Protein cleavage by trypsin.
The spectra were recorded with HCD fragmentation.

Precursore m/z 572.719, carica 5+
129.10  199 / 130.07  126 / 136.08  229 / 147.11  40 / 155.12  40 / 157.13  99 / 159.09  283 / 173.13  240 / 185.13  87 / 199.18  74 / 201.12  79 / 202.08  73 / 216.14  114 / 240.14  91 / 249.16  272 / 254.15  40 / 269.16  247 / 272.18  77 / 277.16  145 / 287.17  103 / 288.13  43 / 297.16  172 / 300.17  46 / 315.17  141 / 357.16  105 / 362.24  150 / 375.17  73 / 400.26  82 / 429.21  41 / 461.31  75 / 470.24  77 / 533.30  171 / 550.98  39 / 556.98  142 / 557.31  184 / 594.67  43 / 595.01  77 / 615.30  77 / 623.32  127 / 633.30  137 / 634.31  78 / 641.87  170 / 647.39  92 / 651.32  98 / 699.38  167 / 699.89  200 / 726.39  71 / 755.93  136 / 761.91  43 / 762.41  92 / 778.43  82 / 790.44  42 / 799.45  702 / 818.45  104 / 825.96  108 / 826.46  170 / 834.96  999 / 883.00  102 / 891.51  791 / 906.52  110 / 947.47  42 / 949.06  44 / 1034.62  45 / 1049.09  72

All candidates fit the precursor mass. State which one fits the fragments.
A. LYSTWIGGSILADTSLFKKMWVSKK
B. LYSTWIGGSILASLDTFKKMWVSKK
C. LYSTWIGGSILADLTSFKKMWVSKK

B.

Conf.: 0.99
Marked peaks:
| m/z | ion |
|---|---|
| 147.11 | y1 +K |
| 362.24 | y3 +SK |
| 461.31 | y4 +V |
| 647.39 | y5 +W |
| 778.43 | y6 +M |
| 906.52 | y7 +K |
| 1034.62 | y8 +K |
| 641.87 | y10²⁺ +TF |
| 699.38 | y11²⁺ +D |
| 755.93 | y12²⁺ +L |
| 799.45 | y13²⁺ +S |
| 533.30 | y13³⁺ |
| 834.96 | y14²⁺ +A |
| 556.98 | y14³⁺ |
| 891.51 | y15²⁺ +L |
| 594.67 | y15³⁺ |
| 277.16 | b2 +LY |
| 651.32 | b5 +STW |
| 129.10 | y1-H2O |
| 790.44 | y13-H2O²⁺ |
| 825.96 | y14-H2O²⁺ |
| 826.46 | y14-NH3²⁺ |
| 883.00 | y15-NH3²⁺ |
| 633.30 | b5-H2O |
| 947.47 | b9-H2O |
| 249.16 | a2 |
| 623.32 | a5 |
| 157.13 | int. LA-CO |
| 173.13 | int. SI-CO |
| 185.13 | int. LA |
| 201.12 | int. SI |
| 202.08 | int. GGS |
| 216.14 | int. SK |
| 272.18 | int. WI-CO |
| 288.13 | int. TW |
| 300.17 | int. WI |
| 315.17 | int. IGGS |
| 357.16 | int. STW-H2O |
| 375.17 | int. STW |
| 136.08 | imm. Y |
| 159.09 | imm. W |
| 557.31 | y14³⁺ M+1 |
| 595.01 | y15³⁺ M+1 |
| 699.89 | y11²⁺ M+1 |